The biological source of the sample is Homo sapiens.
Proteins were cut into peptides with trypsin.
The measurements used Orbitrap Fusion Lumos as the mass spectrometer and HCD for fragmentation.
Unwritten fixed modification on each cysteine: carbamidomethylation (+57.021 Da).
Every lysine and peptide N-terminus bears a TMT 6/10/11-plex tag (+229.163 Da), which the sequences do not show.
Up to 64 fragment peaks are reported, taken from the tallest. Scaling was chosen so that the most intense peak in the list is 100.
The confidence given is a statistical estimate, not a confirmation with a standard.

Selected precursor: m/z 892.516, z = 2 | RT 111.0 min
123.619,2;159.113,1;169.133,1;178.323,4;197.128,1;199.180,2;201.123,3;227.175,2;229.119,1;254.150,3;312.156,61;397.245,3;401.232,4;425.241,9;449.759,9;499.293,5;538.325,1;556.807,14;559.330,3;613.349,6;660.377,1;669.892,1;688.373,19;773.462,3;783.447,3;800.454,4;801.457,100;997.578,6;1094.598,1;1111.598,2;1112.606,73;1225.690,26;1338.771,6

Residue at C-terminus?
Glycine [G].

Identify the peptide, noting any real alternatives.
SLEELPVDIILASVG (prob. 99%)

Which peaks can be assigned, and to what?
559.330 -> b3 +SLE, 688.373 -> b4 +E, 801.457 -> b5 +L, 997.578 -> b7 +PV, 1112.606 -> b8 +D, 1225.690 -> b9 +I, 1338.771 -> b10 +I, 783.447 -> b5-H2O, 1094.598 -> b8-H2O, 660.377 -> a4, 773.462 -> a5, 169.133 -> internal PV-CO, 197.128 -> internal PV, 199.180 -> internal II-CO, 201.123 -> internal DI-CO, 227.175 -> internal II, 229.119 -> internal DI, 312.156 -> internal PVD, 425.241 -> internal LPVD, 538.325 -> internal PVDII

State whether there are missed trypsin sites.
No missed sites.

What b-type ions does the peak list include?
b3, b4, b5, b7, b8, b9 and b10.

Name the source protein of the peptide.
Coatomer subunit gamma-1 (COPG1, Q9Y678), residues 860 to 874.

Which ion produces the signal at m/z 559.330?
The annotation at m/z 559.330 is b3, which stands for the first 3 residues (SLE), charge 1+.